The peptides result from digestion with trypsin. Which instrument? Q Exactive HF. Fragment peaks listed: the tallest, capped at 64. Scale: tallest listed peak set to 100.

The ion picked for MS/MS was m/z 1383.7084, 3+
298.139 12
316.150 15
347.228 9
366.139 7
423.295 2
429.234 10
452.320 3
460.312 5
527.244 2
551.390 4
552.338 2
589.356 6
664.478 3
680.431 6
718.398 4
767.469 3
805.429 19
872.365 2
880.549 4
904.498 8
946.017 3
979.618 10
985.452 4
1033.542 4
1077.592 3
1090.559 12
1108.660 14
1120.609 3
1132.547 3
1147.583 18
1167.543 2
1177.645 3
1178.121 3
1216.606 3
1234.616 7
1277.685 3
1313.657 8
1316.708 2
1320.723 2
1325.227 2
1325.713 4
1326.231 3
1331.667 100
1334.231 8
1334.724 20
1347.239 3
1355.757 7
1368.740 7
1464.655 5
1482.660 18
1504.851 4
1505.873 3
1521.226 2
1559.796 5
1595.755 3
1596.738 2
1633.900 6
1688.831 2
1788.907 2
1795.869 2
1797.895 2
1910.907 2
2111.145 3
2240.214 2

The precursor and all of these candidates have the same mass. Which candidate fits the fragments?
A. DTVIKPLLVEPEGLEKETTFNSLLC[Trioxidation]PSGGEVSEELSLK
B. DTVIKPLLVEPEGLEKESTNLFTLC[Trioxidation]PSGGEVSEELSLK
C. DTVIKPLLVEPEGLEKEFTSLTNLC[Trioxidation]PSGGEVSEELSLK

DTVIKPLLVEPEGLEKETTFNSLLC[Trioxidation]PSGGEVSEELSLK (A). b and y ion matches: 28 for A, 25 for B and 25 for C.

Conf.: good, 90%
Peaks accounted for:
- y13, 1331.667
- b24^2+i, 1334.724
- y7, 805.429
- y11, 1147.583
- y14, 1482.660
- b3, 316.150
- b10, 1108.660
- y10, 1090.559
- b3-18, 298.139
- b9, 979.618
- b4, 429.234
- y3, 347.228
- y8, 904.498
- y13-18, 1313.657
- b24^2, 1334.231
- y12, 1234.616
- y5, 589.356
- b15, 1633.900
- y4, 460.312
- y14-18, 1464.655
- y9, 1033.542
- b8, 880.549
- y6, 718.398
- b24-17^2, 1325.713
- b14, 1504.851
- b23^2, 1277.685
- IKPL internal, 452.320
- y15, 1595.755
- b17^2, 946.017
- b20^2, 1120.609
- y12-18, 1216.606
- b7, 767.469
- b24-18^2, 1325.227
- b20, 2240.214
- PLLV internal, 423.295
- PLLVE internal, 552.338
- y17, 1795.869
- PSGGEV internal, 527.244
- y28^2, 1521.226